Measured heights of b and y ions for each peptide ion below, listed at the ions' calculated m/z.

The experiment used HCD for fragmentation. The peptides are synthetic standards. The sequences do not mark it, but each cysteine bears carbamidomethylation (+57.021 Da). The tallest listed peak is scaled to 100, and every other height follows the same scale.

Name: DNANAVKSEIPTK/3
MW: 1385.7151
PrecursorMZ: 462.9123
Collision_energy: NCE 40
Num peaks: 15
147.113 67 y(1)
173.110 6 y(3) 2+
230.077 23 b(2)
248.160 31 y(2)
301.114 4 b(3)
345.213 100 y(3)
401.737 9 y(7) 2+
458.297 12 y(4)
486.790 3 y(9) 2+
543.811 2 y(10) 2+
579.330 4 y(11) 2+
587.340 5 y(5)
674.372 26 y(6)
802.467 17 y(7)
901.535 4 y(8)

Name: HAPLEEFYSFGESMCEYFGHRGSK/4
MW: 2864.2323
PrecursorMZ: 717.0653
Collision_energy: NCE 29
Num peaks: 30
147.113 5 y(1)
209.103 7 b(2)
274.645 2 b(5) 2+
412.701 9 b(7) 2+
419.240 7 b(4)
447.267 2 y(4)
537.748 4 b(9) 2+
548.283 18 b(5)
584.326 5 y(5)
597.924 4 y(15) 3+
620.780 4 y(10) 2+
641.348 14 y(6)
677.325 74 b(6)
686.300 6 y(11) 2+
729.816 26 y(12) 2+
730.312 17 y(18) 3+
788.416 8 y(7)
794.338 12 y(13) 2+
822.848 100 y(14) 2+
824.394 75 b(7)
896.383 49 y(15) 2+
939.898 75 y(16) 2+
951.480 8 y(8)
987.457 11 b(8)
1021.430 30 y(17) 2+
1074.489 7 b(9)
1080.522 3 y(9)
1094.964 3 y(18) 2+
1240.553 6 y(10)
1458.625 3 y(12)

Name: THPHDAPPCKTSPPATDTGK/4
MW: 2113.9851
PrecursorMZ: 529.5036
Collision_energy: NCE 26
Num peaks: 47
147.113 2 y(1)
204.134 4 y(2)
237.116 4 b(4) 2+
239.114 52 b(2)
294.630 52 b(5) 2+
305.182 26 y(3)
330.148 91 b(6) 2+
336.167 2 b(3)
345.177 9 y(7) 2+
378.675 34 b(7) 2+
393.703 78 y(8) 2+
414.861 2 b(11) 3+
420.209 8 y(4)
427.201 1 b(8) 2+
437.219 2 y(9) 2+
443.872 11 b(12) 3+
453.891 3 y(13) 3+
473.226 7 b(4)
476.223 40 b(13) 3+
486.242 100 y(14) 3+
507.217 6 b(9) 2+
508.574 9 b(14) 3+
509.921 2 y(15) 3+
521.257 33 y(5)
532.253 8 b(15) 3+
548.263 2 y(16) 3+
571.264 7 b(10) 2+
588.253 11 b(5)
592.294 31 y(6)
593.949 2 y(17) 3+
604.277 6 b(17) 3+
621.788 4 b(11) 2+
626.300 73 y(18) 3+
631.806 9 y(12) 2+
659.290 79 b(6)
665.304 30 b(12) 2+
680.332 74 y(13) 2+
689.346 69 y(7)
713.830 5 b(13) 2+
728.859 99 y(14) 2+
764.377 12 y(15) 2+
786.399 28 y(8)
797.875 5 b(15) 2+
821.891 8 y(16) 2+
873.431 11 y(9)
974.479 7 y(10)
1102.574 2 y(11)